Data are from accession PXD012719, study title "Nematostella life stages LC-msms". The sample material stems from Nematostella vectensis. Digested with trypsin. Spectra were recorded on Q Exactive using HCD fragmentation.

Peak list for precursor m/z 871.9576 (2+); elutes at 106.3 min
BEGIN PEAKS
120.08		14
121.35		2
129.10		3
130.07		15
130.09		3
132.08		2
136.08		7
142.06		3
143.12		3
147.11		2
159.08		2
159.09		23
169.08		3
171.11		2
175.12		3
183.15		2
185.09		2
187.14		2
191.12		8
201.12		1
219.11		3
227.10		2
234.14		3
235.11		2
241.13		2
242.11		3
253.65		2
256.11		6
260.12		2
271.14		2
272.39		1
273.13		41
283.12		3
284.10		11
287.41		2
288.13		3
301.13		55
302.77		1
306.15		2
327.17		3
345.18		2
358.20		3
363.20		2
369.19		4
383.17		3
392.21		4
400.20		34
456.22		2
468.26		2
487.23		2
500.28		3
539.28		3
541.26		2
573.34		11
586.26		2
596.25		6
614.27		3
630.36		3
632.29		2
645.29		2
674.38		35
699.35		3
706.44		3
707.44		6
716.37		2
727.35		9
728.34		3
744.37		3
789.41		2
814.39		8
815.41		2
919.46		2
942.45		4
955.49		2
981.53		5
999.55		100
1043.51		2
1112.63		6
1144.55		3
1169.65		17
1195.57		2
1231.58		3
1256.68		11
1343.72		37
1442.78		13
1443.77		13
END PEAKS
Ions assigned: {"143.12": "int(GL-28)", "159.09": "imm W", "171.11": "int(GL)", "175.12": "y1", "273.13": "a2", "283.12": "b2-18", "284.10": "b2-17", "301.13": "b2", "345.18": "int(SSGL)", "363.20": "y3", "383.17": "b3-17", "400.20": "b3", "487.23": "b4", "500.28": "y9^2", "573.34": "y5", "674.38": "y6", "716.37": "a7", "744.37": "b7", "789.41": "y7", "981.53": "y9-18", "999.55": "y9", "1112.63": "y10", "1169.65": "y11", "1256.68": "y12", "1343.72": "y13", "1442.78": "y14", "1443.77": "y14 M+1"}
Best candidate: NWVSSGLPLDTPITSR (very strong, 99%)
Formula: C77H123N21O25
Precursor mass error: +0.4 ppm
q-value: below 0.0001
Species: Nematostella vectensis
Measured neutral mass: 1741.901 Da